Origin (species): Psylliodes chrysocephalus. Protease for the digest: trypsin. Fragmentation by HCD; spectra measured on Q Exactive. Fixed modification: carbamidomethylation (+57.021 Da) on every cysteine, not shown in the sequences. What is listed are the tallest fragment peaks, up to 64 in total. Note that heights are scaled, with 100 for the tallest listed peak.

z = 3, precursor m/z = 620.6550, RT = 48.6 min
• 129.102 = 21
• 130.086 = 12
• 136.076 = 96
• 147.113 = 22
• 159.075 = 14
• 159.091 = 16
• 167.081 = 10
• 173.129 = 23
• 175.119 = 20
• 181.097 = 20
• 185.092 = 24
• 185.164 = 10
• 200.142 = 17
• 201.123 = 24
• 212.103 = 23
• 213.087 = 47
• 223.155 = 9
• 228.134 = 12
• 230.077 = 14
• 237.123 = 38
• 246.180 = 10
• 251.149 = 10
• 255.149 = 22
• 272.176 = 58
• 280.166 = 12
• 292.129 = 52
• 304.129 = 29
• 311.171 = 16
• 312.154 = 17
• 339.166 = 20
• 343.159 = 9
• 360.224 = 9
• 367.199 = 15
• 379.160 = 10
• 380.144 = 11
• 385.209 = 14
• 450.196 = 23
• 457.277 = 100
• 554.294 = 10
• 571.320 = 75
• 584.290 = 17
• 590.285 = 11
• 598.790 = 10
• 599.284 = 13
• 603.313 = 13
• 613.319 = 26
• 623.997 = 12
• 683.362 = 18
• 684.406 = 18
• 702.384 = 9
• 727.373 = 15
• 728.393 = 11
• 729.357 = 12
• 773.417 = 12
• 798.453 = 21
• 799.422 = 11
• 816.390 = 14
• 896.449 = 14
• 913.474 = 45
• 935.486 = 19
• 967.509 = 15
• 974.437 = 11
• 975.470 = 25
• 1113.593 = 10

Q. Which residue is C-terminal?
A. Lysine, symbol K.

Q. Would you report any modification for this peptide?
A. No, there is none to report.

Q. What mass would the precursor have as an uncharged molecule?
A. The m/z less the proton mass (1.00728), all multiplied by 3, is 1858.943 Da.

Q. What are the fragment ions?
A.
- y1 +K, 147.113
- y2 +V, 246.180
- y3 +N, 360.224
- y4 +P, 457.277
- y5 +N, 571.320
- y6 +I, 684.406
- y7 +N, 798.453
- y8 +D, 913.474
- y10 +SI, 1113.593
- b2 +AS, 159.075
- b4 +YQ, 450.196
- y1-H2O, 129.102
- y1-NH3, 130.086
- y5-NH3, 554.294
- y8-NH3, 896.449
- b3-H2O, 304.129
- b7-H2O, 729.357
- b8-H2O, 816.390
- PNV internal, 311.171
- IDN internal, 343.159
- SYQ internal, 379.160
- PSLS internal, 385.209
- PSLSID internal, 613.319
- imm Y, 136.076

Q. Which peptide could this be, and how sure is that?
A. {"ASYQPSLSIDNINPNVK": "99%"}

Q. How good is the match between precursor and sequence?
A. m/z (calc) = 620.6548; error = +0.4 ppm.

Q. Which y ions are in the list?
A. y1, y2, y3, y4, y5, y6, y7, y8 and y10.

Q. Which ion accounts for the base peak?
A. The ion y4 gives the peak at m/z 457.277; it corresponds to the last 4 residues (PNVK), charge 1+.